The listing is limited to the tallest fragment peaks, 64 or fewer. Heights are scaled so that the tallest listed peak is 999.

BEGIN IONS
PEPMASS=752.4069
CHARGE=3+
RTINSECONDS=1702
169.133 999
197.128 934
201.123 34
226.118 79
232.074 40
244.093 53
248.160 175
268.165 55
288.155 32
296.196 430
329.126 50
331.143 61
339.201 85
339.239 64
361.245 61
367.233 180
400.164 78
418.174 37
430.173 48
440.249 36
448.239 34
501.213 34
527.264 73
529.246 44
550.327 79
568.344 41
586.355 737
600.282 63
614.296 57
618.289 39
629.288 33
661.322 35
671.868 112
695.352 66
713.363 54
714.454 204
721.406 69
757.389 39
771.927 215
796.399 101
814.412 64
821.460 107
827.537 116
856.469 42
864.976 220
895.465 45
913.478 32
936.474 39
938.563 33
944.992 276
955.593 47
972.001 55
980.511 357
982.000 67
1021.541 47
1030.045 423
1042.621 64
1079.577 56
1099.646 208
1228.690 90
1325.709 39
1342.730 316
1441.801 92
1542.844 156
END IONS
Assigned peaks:
  248.160 y2+ +TK
  361.245 y3+ +I
  586.355 y5+ +PQ
  714.454 y6+ +K
  827.537 y7+ +L
  955.593 y8+ +Q
  1042.621 y9+ +S
  1099.646 y10+ +G
  550.327 y10++
  1228.690 y11+ +E
  1342.730 y12+ +N
  671.868 y12++
  1441.801 y13+ +V
  721.406 y13++
  1542.844 y14+ +T
  771.927 y14++
  821.460 y15++ +V
  864.976 y16++ +S
  944.992 y17++ +C(+57.02)
  980.511 y18++ +A
  1030.045 y19++ +V
  1079.577 y20++ +V
  197.128 b2+ +PV
  296.196 b3+ +V
  367.233 b4+ +A
  527.264 b5+ +C(+57.02)
  614.296 b6+ +S
  713.363 b7+ +V
  814.412 b8+ +T
  913.478 b9+ +V
  568.344 y5-H2O+
  938.563 y8-NH3+
  1325.709 y12-NH3+
  856.469 y16-NH3++
  936.474 y17-NH3++
  972.001 y18-NH3++
  1021.541 y19-NH3++
  695.352 b7-H2O+
  796.399 b8-H2O+
  895.465 b9-H2O+
  169.133 a2+
  339.239 a4+
  201.123 int. VT
  226.118 int. PQ
  232.074 int. AC(+57.02)
  244.093 int. NE
  288.155 int. SVT
  331.143 int. VAC(+57.02)
  339.201 int. PQI
  418.174 int. VAC(+57.02)S
  440.249 int. PQIT
What it could be:
  PVVAC(+57.02)SVTVNEGSQLKPQITK, 99%
Mods: carbamidomethylation on C5 | Calculated mass: 2254.1991 Da | Mass error: -0.1 ppm | Explained intensity: 93% | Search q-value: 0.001 | Organism: Nezara viridula | Neutral mass: 2254.199 Da | Order not fixed by the main ion series: P17-Q18, T20-K21

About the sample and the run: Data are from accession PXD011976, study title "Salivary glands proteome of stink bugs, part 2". Derived from Nezara viridula. Protein digestion was performed with trypsin. Instrument | Q Exactive Plus.